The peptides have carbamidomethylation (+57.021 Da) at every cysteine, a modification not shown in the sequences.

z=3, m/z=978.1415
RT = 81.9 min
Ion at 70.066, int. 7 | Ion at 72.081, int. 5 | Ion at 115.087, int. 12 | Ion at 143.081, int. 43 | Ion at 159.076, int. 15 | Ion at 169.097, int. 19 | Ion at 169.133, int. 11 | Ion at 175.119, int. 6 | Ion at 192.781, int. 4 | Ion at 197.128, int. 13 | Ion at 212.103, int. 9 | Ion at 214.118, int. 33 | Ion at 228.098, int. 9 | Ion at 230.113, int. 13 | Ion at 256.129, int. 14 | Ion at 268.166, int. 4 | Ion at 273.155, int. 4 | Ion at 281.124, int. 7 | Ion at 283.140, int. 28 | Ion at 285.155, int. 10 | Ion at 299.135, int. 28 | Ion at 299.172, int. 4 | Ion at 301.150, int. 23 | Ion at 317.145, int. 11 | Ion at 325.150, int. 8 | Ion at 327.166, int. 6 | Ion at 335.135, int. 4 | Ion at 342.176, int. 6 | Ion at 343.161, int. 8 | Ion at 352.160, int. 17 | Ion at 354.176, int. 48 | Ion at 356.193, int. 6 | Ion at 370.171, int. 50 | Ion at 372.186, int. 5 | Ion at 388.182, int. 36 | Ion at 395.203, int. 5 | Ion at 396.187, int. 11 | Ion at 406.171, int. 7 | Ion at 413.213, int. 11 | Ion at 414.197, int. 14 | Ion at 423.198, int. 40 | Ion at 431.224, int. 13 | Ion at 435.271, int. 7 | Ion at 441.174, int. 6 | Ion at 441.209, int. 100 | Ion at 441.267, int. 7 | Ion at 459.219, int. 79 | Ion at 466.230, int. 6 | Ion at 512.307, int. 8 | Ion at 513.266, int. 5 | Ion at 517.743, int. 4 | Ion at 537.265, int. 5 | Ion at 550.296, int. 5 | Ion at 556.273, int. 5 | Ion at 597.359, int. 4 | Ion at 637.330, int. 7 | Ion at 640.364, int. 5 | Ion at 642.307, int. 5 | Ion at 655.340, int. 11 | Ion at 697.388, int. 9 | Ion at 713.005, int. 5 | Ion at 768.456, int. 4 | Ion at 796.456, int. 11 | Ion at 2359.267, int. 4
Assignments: y(1) +R 175.12, y(3) +FI 435.27, y(4) +D 550.30, y(8)²⁺ 517.74, b(2) +AA 143.08, b(3) +A 214.12, b(4) +S 301.15, b(5) +S 388.18, b(6) +A 459.22, b(7) +P 556.27, b(8) +V 655.34, b(4)-H2O 283.14, b(5)-H2O 370.17, b(6)-H2O 441.21, b(8)-H2O 637.33, a(2) 115.09, a(4) 273.16, a(6) 431.22, AS internal 159.08, AP internal 169.10, PV-CO internal 169.13, PV internal 197.13, AAS-H2O internal 212.10, AAS internal 230.11, SAP internal 256.13, APV internal 268.17, AASS internal 317.15, SSAP internal 343.16, PVSDDK internal 642.31, Imm-P 70.07, Imm-V 72.08
Possible identities: {"AAASSAPVPVSDDKTITGETPEEEDFIR": "90%"}
Monoisotopic mass: 2931.3985 Da
Bonds covered: 11 of 27
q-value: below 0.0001
Species: Cryptococcus neoformans
Neutral mass: 2931.403 Da
Residues whose order the peaks leave open: P9-T20, P21-E24, F26-I27

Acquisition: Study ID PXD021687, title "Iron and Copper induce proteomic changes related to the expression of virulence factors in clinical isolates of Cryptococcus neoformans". Organism of origin: Cryptococcus neoformans VNI. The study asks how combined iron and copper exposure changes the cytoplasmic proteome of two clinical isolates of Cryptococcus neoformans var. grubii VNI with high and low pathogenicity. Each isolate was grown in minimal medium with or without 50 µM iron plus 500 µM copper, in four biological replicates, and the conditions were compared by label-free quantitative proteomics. The sample: strain: clinical isolate 2807 (VNI); material: cytoplasmic protein extract of yeast cells; medium: minimal medium. Proteins were proteolysed with trypsin. Measured on Q Exactive HF.